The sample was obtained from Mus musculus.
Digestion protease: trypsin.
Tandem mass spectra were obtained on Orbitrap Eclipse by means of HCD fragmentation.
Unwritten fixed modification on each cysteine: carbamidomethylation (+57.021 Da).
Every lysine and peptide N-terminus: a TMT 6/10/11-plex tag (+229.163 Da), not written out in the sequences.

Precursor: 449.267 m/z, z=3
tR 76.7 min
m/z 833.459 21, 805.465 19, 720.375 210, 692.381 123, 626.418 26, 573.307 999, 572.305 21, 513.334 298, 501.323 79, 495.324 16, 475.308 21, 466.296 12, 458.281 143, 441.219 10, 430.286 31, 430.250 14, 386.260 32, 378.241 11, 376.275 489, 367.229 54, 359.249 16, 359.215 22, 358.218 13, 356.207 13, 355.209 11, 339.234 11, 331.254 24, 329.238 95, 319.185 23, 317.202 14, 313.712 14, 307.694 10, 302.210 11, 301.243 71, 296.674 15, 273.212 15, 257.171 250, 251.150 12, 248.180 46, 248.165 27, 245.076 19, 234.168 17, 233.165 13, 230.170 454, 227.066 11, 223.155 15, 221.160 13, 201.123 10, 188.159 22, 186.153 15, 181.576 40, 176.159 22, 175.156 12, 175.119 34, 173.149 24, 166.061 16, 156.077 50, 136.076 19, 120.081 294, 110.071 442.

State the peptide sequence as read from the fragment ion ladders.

The precursor appears at m/z 449.267 with charge 3+; its neutral mass is 1344.779 Da.

From the C-terminus, the y series, with water plus one proton (19.018) as its origin:
y1 376.275: +357.257 = K(+229.16)
y2 513.334: +137.059 = H
y3 626.418: +113.084 = L/I
From the final y ion to the whole peptide (MH+): 719.37 = an unresolved gap

b series (read from the N-terminus; start 1.007, a proton):
b1 329.238: +328.231 = V with the terminal +229.16
b2 458.281: +129.043 = E
b3 573.307: +115.026 = a mass that would fit D
b4 720.375: +147.068 = F
b5 833.459: +113.084 = L/I
What is left from the last b ion to MH+ less water: 494.32 = tentatively H + K(+229.16), order unknown

Sequence with mass gaps: VE[115.026 Da]FLHK. L = Leu or Ile.

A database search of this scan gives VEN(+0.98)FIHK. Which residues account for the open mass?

- N(+0.98): calculated 115.027, observed 115.026
Peptide mass: 1344.781 Da (calculated).

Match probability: 0.99
Peak labels:
ion	m/z
imm H	110.071
imm F	120.081
int IH-CO	223.155
int EN(+0.98)-H2O	227.066
tag ion	230.170
int EN(+0.98)	245.076
int IH	251.150
y2²⁺	257.171
a1	301.243
y3²⁺	313.712
b1	329.238
y1-NH3	359.249
y1	376.275
a2	430.286
b2	458.281
y2-H2O	495.324
y2	513.334
b3	573.307
y3	626.418
a4	692.381
b4	720.375
a5	805.465
b5	833.459